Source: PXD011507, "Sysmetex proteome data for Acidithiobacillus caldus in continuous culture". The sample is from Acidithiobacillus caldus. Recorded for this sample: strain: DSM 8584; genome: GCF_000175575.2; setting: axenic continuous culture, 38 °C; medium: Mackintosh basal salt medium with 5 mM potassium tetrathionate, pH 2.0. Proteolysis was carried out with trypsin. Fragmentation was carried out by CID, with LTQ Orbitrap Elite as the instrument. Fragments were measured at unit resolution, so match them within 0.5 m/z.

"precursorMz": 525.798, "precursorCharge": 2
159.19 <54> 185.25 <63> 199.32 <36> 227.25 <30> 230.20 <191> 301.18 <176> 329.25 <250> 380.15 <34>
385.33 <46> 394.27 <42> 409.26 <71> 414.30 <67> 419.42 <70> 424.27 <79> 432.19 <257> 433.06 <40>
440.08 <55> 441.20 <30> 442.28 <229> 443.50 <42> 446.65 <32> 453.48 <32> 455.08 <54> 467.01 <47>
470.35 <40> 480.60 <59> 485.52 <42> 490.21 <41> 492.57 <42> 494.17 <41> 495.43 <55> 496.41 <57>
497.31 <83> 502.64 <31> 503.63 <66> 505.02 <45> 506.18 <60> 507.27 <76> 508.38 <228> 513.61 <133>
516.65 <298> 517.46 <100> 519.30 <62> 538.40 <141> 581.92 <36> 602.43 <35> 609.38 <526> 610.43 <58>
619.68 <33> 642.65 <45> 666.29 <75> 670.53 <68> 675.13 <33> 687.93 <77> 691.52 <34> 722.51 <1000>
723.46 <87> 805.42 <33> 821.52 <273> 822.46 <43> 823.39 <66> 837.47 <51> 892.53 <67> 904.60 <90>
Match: TGAVLAEYVK [99%]
Modified residues: none | Monoisotopic mass: 1049.5757 Da | Backbone bonds with an ion: 8 of 9 | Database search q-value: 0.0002 | Residues the ladder does not order: T1-G2
Fragment matches: b2 159.19, b3 230.20, a4 301.18, b4 329.25, y3 409.26, a5 414.30, b5-H2O 424.27, b5 442.28, b6-H2O 495.43, prec-H2O 2+ 516.65, y4 538.40, y5 609.38, y5 isotope 610.43, y6 722.51, y6 isotope 723.46, b8 805.42, y7 821.52, y7 isotope 822.46, y8 892.53, b9 904.60